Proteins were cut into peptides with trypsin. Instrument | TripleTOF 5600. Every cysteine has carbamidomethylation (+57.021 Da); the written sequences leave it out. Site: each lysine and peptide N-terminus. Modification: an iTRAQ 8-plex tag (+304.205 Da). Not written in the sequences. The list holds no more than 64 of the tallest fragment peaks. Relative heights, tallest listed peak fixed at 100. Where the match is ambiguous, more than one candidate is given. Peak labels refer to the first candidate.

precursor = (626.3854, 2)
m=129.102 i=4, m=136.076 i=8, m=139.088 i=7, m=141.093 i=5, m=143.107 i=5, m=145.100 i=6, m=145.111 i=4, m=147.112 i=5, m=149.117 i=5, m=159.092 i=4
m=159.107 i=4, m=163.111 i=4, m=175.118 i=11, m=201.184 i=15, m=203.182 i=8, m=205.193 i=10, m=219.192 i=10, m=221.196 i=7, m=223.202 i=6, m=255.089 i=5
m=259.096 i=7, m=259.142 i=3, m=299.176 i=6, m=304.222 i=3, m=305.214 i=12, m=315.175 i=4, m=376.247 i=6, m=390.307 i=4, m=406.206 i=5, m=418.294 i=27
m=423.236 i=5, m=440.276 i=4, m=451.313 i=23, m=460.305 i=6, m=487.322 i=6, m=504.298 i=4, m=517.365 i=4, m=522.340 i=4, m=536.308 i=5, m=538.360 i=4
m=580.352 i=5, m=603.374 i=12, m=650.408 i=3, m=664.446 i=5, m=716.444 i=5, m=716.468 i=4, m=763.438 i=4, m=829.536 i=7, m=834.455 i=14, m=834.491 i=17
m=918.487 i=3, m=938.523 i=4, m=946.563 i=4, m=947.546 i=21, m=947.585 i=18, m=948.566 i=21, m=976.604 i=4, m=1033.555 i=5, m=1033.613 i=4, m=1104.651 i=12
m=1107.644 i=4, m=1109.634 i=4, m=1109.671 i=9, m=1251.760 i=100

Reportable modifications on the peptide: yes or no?
No modifications to list.

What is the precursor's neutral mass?
The value is 1250.756 Da, the product of (m/z − 1.00728) and 2.

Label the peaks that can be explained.
- y1, 175.12
- y3, 423.24
- y4, 536.31
- y6, 763.44
- y7, 834.49
- b1, 418.29
- b3, 603.37
- b4, 716.47
- b5, 829.54
- b6, 976.60
- y2-NH3, 259.14
- y3-NH3, 406.21
- a1, 390.31
- precursor, 1251.76

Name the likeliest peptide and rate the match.
LANILFTR - 0.99